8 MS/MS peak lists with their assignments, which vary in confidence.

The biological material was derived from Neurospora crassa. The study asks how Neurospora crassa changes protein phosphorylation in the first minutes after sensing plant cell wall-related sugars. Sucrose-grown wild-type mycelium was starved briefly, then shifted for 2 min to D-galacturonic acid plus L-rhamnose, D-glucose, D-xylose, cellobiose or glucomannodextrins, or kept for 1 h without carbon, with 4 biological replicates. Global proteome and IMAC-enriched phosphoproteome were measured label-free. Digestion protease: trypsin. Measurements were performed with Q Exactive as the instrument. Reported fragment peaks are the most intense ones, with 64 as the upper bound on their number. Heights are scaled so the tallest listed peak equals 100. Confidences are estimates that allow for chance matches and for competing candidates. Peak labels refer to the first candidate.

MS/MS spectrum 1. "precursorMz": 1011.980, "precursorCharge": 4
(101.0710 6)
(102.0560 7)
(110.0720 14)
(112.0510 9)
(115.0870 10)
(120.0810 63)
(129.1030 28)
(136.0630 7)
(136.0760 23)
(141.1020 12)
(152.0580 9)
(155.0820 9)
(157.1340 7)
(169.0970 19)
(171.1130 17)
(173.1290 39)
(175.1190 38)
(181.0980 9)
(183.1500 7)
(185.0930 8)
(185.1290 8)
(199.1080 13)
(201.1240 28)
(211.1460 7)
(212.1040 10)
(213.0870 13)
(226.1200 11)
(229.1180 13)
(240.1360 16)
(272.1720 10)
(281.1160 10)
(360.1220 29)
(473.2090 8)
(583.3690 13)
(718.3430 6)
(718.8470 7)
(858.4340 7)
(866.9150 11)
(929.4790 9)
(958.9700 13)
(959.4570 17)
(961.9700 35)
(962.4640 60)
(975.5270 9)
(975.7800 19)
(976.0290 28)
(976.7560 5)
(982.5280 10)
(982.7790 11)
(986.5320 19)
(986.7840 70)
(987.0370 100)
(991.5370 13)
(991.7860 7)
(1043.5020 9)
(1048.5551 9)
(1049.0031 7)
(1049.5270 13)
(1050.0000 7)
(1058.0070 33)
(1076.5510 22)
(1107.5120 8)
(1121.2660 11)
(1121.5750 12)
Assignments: 120.0810: imm F; 136.0760: imm Y; 157.1340: a2; 175.1190: y1; 185.1290: b2; 360.1220: PDM[Oxidation] internal; 473.2090: PDM[Oxidation]L internal; 718.3430: b12++; 718.8470: b12++ iso1; 866.9150: y18-H3PO4++; 929.4790: b8; 958.9700: y20-H3PO4++; 1048.5551: a9; 1058.0070: y22-H3PO4++; 1076.5510: b9
What it could be:
1. ALYVRDPNFPDM[Oxidation]LLGLPTPSPGFVGASMGRPSSS[Phospho]GSNR via the M+1 peak [speculative]
2. ALYVRDPNFPDM[Oxidation]LLGLPTPS[Phospho]PGFVGASMGRPSSSGSNR via the M+1 peak [speculative]
3. ALYVRDPNFPDM[Oxidation]LLGLPTPSPGFVGASMGRPSS[Phospho]SGSNR via the M+1 peak [speculative]
4. ALYVRDPNFPDM[Oxidation]LLGLPTPSPGFVGASMGRPS[Phospho]SSGSNR via the M+1 peak [speculative]
The site of the modification is ambiguous.

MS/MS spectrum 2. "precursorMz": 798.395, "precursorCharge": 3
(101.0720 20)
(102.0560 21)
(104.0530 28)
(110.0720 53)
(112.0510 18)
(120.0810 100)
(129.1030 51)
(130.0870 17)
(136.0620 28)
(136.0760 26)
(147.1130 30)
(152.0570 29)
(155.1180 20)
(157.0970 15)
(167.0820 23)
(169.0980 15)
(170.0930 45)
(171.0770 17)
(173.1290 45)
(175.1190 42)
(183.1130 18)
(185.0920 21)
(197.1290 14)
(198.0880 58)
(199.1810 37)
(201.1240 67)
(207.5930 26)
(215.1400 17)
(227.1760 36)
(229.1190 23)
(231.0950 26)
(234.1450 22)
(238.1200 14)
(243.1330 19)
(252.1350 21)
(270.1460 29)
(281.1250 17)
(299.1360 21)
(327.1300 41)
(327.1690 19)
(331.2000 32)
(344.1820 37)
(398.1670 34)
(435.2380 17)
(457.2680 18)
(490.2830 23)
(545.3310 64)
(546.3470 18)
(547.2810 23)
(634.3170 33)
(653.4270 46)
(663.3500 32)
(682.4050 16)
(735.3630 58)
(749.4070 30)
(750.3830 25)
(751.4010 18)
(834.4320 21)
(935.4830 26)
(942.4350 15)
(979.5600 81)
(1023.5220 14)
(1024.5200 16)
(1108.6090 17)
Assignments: 102.0560: imm E; 110.0720: imm H; 129.1030: y1-H2O; 130.0870: y1-NH3; 147.1130: y1; 198.0880: b3-H2O; 234.1450: y2; 327.1300: b4-H2O; 398.1670: b5-H2O; 435.2380: PSIH internal; 490.2830: y9++; 545.3310: y5; 979.5600: y9; 1024.5200: y19++; 1108.6090: y10
What it could be:
1. GSAEASTSSIS[Phospho]LLEPSIHPTISK via the M+1 peak [tentative]
2. GS[Phospho]AEASTSSISLLEPSIHPTISK via the M+1 peak [speculative]
3. GSAEASTSS[Phospho]ISLLEPSIHPTISK via the M+1 peak [speculative]
4. GSAEASTS[Phospho]SISLLEPSIHPTISK via the M+1 peak [speculative]
The site of the modification is ambiguous.

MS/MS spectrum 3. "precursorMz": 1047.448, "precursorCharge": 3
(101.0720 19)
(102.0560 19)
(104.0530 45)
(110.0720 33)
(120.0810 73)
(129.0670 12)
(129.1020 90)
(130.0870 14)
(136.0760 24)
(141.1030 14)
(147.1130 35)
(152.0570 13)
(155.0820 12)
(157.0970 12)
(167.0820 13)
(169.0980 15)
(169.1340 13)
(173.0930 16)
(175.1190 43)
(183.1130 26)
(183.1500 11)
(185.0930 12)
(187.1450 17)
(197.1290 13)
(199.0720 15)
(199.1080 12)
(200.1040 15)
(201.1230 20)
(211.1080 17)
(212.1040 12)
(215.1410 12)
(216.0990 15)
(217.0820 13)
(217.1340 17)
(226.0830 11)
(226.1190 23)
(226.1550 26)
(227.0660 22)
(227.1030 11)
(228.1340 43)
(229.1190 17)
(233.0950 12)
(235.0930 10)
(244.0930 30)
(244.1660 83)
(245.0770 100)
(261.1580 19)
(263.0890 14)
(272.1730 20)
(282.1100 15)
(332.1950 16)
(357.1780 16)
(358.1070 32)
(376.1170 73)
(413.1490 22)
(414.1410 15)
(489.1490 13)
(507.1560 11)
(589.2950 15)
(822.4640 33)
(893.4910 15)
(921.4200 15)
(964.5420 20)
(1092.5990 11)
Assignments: 101.0720: imm Q; 102.0560: a1; 104.0530: imm M; 110.0720: imm H; 120.0810: imm F; 129.1020: y1-H2O; 130.0870: y1-NH3; 136.0760: imm Y; 147.1130: y1; 217.0820: a2; 226.1550: y2-H2O; 227.0660: b2-H2O; 244.1660: y2; 245.0770: b2; 358.1070: b3-H2O; 376.1170: b3; 489.1490: b4-H2O; 507.1560: b4
What it could be:
1. EDMMMTGTSPYLTHQS[Phospho]PSFHSSSYIPK via the M+1 peak [speculative]
2. EDMMMTGTSPYLTHQSPSFHS[Phospho]SSYIPK via the M+1 peak [speculative]
3. EDMMMTGTSPYLTHQSPS[Phospho]FHSSSYIPK via the M+1 peak [speculative]
4. EDMMMTGTSPYLTHQSPSFHSS[Phospho]SYIPK via the M+1 peak [speculative]
The site of the modification is ambiguous.

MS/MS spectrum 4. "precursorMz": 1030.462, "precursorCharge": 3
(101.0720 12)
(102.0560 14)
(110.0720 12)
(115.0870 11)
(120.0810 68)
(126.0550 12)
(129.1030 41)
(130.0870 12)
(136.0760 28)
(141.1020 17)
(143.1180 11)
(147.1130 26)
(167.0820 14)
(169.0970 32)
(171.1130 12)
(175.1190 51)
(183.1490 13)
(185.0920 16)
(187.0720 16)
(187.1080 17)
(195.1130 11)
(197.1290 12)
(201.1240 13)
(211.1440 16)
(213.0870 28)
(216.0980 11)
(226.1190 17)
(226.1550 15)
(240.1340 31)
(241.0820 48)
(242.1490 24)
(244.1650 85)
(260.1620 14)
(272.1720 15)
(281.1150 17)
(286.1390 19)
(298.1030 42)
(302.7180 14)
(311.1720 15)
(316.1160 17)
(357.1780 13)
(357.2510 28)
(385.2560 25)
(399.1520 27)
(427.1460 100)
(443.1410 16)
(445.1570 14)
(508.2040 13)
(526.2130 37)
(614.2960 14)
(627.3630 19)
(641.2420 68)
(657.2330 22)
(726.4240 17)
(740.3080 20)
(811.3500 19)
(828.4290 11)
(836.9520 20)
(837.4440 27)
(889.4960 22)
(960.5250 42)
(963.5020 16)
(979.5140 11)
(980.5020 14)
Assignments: 101.0720: imm Q; 102.0560: imm E; 120.0810: imm F; 136.0760: imm Y; 175.1190: y1; 357.1780: b4-H3PO4; 385.2560: y3; 614.2960: PPFSAN internal; 627.3630: y5; 726.4240: y6; 828.4290: y15-NH3++; 836.9520: y15++; 889.4960: y7; 960.5250: y8
What it could be:
1. S[Phospho]SISSDGVNDDEEPPFSANVAYVNQPLR via the M+2 peak [tentative]
2. SS[Phospho]ISSDGVNDDEEPPFSANVAYVNQPLR via the M+2 peak [speculative]
3. SSIS[Phospho]SDGVNDDEEPPFSANVAYVNQPLR via the M+2 peak [speculative]
4. SSISS[Phospho]DGVNDDEEPPFSANVAYVNQPLR via the M+2 peak [speculative]
The site of the modification is ambiguous.

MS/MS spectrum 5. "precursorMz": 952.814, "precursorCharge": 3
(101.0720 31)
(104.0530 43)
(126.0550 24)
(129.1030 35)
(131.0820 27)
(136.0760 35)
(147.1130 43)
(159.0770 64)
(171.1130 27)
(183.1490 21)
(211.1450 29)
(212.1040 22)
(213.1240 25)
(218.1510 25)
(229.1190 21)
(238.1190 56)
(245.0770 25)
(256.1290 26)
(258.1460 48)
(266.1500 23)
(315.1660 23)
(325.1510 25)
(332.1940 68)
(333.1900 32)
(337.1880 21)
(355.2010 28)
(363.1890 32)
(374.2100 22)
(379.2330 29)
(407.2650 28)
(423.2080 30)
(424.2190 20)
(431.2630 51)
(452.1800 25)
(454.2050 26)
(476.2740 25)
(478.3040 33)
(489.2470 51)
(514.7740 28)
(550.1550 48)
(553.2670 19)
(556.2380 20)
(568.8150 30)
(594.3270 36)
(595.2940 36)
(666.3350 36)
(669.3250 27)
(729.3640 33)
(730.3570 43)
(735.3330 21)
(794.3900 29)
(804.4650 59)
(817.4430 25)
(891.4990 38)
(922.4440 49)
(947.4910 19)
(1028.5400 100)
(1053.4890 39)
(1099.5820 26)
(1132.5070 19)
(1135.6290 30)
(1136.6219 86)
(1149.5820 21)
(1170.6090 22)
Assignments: 101.0720: imm Q; 129.1030: y1-H2O; 147.1130: y1; 238.1190: PGT-H2O internal; 256.1290: PGT internal; 258.1460: y2-H2O; 266.1500: PPA internal; 355.2010: PGTV internal; 363.1890: y3; 379.2330: PPAI internal; 454.2050: PNGGQ internal; 476.2740: y4; 478.3040: PPAIV internal; 514.7740: y10++; 550.1550: b5-H2O; 735.3330: b8-H3PO4; 817.4430: y8; 947.4910: b10-H3PO4; 1028.5400: y10; 1099.5820: y11; 1132.5070: b11; 1135.6290: y24-NH3++; 1170.6090: y12
What it could be:
1. SDS[Phospho]PTPPAIVSPGTVVVAAPNGGQVLSEK via the M+2 peak [tentative]
2. SDSPT[Phospho]PPAIVSPGTVVVAAPNGGQVLSEK via the M+2 peak [speculative]
3. S[Phospho]DSPTPPAIVSPGTVVVAAPNGGQVLSEK via the M+2 peak [speculative]
The site of the modification is ambiguous.
Protein match: Uncharacterized protein (NCU07541, Q7S307); Position in protein: 358-386

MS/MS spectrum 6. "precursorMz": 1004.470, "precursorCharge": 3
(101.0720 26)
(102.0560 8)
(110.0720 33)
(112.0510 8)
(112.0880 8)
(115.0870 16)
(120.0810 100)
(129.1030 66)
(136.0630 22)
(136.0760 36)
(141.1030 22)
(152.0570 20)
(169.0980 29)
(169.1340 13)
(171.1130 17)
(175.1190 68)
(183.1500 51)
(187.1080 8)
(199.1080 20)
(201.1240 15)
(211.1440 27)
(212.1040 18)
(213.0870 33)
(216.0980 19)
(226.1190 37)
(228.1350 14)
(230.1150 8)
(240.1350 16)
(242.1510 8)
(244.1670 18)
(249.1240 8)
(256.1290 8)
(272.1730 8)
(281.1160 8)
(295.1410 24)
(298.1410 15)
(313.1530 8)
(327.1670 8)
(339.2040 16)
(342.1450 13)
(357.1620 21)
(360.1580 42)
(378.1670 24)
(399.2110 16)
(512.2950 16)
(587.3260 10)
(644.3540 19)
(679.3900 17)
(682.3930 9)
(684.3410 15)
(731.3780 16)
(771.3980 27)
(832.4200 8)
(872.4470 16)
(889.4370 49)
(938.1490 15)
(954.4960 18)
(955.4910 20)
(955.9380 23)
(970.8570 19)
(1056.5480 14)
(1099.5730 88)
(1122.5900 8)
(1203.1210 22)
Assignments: 101.0720: imm Q; 102.0560: a1; 112.0880: imm R-NH3; 120.0810: imm F; 136.0760: imm Y; 175.1190: y1; 213.0870: b2-H2O; 216.0980: GTG internal; 357.1620: MPQ internal; 360.1580: b3-H2O; 378.1670: b3; 587.3260: y5; 731.3780: y7; 832.4200: y8; 872.4470: y18-NH3++; 889.4370: y9; 1099.5730: y11; 1203.1210: y24-H3PO4++
What it could be:
1. ETFMPQS[Phospho]PPRN[Deamidated]GAYAALPLGTGSPESVR [good]
Modified residues: phosphorylation on S7 and deamidation on N11; Elemental formula: C128H200N35O45PS; Intensity explained: 42%; Protein match: LAlv9 family protein (NCU07023, V5IMN4); Position in protein: 677-704

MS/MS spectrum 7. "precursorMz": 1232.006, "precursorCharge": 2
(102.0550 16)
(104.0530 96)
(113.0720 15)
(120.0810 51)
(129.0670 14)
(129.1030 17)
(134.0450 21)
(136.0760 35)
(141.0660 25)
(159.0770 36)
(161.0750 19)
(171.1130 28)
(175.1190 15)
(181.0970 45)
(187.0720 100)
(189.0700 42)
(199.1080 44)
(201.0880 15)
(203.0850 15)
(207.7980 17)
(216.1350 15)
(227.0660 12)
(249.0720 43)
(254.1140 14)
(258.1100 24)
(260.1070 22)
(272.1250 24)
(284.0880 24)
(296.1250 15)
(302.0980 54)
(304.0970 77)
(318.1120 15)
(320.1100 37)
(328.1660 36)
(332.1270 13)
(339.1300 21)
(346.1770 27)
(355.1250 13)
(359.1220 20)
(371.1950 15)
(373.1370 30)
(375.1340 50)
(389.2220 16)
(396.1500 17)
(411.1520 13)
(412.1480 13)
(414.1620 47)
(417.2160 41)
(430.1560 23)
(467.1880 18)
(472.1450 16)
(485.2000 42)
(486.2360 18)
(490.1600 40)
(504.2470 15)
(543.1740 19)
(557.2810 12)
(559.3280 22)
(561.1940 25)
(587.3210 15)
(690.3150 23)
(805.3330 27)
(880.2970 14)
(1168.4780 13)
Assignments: 102.0550: imm E; 104.0530: imm M; 120.0810: imm F; 134.0450: y1; 136.0760: imm Y; 171.1130: b2; 249.0720: y2; 258.1100: AGE internal; 260.1070: GMA internal; 302.0980: y3-H2O; 304.0970: DGM internal; 318.1120: MAD internal; 320.1100: y3; 328.1660: PTF-H2O internal; 332.1270: AEM internal; 346.1770: PTF internal; 359.1220: GEDG internal; 371.1950: LAGE internal; 373.1370: AGED internal; 375.1340: DGMA internal; 417.2160: PTFA internal; 490.1600: y5-H2O; 504.2470: PTFAS internal; 559.3280: a6; 587.3210: b6; 880.2970: y9
What it could be:
1. GLPTFASADDYAEMLAGEDGMADD via the M+1 peak [tentative]

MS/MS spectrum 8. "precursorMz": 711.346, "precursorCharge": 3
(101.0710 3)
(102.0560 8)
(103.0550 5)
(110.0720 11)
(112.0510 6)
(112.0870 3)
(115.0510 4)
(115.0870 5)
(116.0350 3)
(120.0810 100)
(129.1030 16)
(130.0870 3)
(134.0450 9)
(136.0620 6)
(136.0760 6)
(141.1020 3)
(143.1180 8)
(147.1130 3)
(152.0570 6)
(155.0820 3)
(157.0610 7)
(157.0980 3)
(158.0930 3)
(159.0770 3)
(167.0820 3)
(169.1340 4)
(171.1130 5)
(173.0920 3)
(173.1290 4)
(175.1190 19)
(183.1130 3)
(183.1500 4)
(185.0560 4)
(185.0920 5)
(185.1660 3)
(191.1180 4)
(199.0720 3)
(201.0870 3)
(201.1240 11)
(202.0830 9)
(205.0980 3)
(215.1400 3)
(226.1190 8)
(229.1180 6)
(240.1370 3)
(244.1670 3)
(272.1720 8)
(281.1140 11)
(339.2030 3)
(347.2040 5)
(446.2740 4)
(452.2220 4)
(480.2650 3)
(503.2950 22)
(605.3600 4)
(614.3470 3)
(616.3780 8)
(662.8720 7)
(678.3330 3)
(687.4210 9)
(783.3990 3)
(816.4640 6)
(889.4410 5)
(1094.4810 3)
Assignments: 101.0710: imm Q; 102.0560: imm E; 110.0720: imm H; 112.0870: imm R-NH3; 158.0930: y1-NH3; 175.1190: y1; 185.0560: b2-NH3; 202.0830: b2; 339.2030: PQL internal; 347.2040: y3; 446.2740: y4; 503.2950: y5; 616.3780: y6; 687.4210: y7; 816.4640: y8
What it could be:
1. SNPQLHTQS[Phospho]ELEALGVTAR via the M+1 peak [fair]
2. SNPQLHT[Phospho]QSELEALGVTAR via the M+1 peak [speculative]
The site of the modification is ambiguous.
Protein match: DUF907 domain-containing protein (NCU05785, Q7S5Q8); Position in protein: 631-649